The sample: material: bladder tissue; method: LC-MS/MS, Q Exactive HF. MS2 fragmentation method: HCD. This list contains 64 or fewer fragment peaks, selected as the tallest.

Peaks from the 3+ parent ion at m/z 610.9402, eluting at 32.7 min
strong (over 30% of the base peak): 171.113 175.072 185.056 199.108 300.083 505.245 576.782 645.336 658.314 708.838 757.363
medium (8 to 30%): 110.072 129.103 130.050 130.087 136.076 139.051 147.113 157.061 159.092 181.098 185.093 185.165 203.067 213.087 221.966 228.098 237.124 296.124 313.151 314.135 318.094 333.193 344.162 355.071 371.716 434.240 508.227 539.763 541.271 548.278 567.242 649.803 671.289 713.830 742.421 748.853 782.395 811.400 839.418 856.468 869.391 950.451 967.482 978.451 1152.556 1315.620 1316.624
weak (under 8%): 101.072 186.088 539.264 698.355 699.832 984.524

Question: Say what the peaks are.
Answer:
ion	m/z
y1	147.11
y2	333.19
y3	434.24
y4	548.28
y5	645.34
y6	782.40
y7	839.42
y8	967.48
y10	1152.56
y10++	576.78
y11	1315.62
y11++	658.31
y12++	708.84
y13++	757.36
y13+++	505.25
b2	203.07
b3	318.09
y1-H2O	129.10
y1-NH3	130.09
y8-NH3	950.45
y9-H2O++	539.26
y9-NH3++	539.76
y11-NH3++	649.80
y12-H2O++	699.83
y13-NH3++	748.85
b2-H2O	185.06
b3-H2O	300.08
a2	175.07
PT-CO internal	171.11
PT-H2O internal	181.10
DP-CO internal	185.09
GQ internal	186.09
PT internal	199.11
DP internal	213.09
DPT-H2O internal	296.12
PNT internal	313.15
DPT internal	314.14
immonium Q	101.07
immonium H	110.07
immonium Y	136.08
immonium W	159.09
y11 iso1	1316.62

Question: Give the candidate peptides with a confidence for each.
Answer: DSDPTYGQQGHPNTWK, 0.99